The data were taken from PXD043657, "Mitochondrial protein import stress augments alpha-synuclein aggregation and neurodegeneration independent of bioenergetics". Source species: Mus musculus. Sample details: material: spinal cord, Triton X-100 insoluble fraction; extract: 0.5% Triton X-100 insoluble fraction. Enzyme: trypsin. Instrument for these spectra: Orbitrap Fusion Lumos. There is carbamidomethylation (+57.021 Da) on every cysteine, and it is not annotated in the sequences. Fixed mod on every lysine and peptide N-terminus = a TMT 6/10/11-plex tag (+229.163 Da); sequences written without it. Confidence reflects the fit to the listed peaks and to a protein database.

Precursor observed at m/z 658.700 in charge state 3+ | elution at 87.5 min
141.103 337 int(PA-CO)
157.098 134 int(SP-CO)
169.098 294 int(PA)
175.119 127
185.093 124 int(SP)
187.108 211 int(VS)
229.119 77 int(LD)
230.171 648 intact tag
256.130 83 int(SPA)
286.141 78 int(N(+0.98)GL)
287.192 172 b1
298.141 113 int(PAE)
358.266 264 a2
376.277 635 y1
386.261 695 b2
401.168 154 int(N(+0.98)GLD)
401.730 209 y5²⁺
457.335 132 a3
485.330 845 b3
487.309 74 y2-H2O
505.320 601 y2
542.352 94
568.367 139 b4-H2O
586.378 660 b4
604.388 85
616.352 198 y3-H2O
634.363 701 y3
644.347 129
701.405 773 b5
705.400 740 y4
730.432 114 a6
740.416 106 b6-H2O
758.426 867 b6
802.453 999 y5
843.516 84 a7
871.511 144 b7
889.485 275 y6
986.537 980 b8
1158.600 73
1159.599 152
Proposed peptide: GVVTN(+0.98)GLDVSPAEEK, probability 99%
Intensity explained: 95%
Backbone bonds with an ion: 14 of 14
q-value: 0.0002
From protein: Neurofilament medium polypeptide (Nefm, P08553)
Protein positions: 760-774
Taxon: Mus musculus